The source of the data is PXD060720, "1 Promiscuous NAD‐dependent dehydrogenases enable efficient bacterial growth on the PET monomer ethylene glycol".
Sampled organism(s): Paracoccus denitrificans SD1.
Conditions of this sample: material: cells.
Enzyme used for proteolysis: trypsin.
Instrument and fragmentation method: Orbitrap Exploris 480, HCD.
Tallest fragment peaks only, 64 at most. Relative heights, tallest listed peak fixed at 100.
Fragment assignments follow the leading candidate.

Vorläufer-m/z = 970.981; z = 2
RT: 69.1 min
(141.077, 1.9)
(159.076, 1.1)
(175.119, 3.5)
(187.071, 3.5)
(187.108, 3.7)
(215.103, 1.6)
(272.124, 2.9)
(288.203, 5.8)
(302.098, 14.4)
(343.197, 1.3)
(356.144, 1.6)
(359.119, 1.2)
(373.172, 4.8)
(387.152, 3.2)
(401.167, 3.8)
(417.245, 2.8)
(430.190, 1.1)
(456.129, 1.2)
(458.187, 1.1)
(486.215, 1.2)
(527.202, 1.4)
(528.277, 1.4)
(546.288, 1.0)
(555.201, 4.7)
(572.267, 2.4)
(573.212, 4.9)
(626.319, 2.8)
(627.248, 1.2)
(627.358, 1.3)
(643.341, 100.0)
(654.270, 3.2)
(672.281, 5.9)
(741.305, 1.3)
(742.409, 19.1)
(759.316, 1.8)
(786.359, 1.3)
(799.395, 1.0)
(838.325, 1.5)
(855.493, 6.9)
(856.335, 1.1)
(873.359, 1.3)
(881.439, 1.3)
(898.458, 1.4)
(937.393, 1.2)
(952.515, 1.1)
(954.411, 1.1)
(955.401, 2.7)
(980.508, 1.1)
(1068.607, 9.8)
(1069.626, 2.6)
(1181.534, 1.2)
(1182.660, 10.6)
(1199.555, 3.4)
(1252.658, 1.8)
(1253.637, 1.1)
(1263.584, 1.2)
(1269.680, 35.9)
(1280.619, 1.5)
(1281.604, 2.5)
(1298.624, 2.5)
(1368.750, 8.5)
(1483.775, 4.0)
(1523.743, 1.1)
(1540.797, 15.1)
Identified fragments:
m/z 175.119: y1
m/z 288.203: y2
m/z 417.245: y3
m/z 546.288: y4
m/z 643.341: y5
m/z 742.409: y6
m/z 855.493: y7
m/z 1068.607: y9
m/z 1269.680: y11
m/z 1368.750: y12
m/z 1483.775: y13
m/z 1540.797: y14
m/z 187.071: b2
m/z 302.098: b3
m/z 401.167: b4
m/z 458.187: b5
m/z 573.212: b6
m/z 672.281: b7
m/z 759.316: b8
m/z 873.359: b9
m/z 1199.555: b12
m/z 1298.624: b13
m/z 528.277: y4-H2O
m/z 626.319: y5-NH3
m/z 952.515: y8-NH3
m/z 1252.658: y11-NH3
m/z 555.201: b6-H2O
m/z 654.270: b7-H2O
m/z 741.305: b8-H2O
m/z 856.335: b9-NH3
m/z 954.411: b10-H2O
m/z 955.401: b10-NH3
m/z 1181.534: b12-H2O
m/z 1280.619: b13-H2O
m/z 1281.604: b13-NH3
m/z 159.076: a2
m/z 373.172: a4
m/z 430.190: a5
m/z 187.108: VS internal
m/z 215.103: DV internal
m/z 272.124: DVG internal
m/z 356.144: PEE internal
m/z 387.152: DVGD internal
Peptide: GEDVGDVSNVNLVPEELR (secure, 99%)
Modified residues: none | Cleavages seen: 15 of 17 | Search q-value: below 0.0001 | Protein match: Valine--tRNA ligase (valS, A1B4H8) | Protein positions: 358-375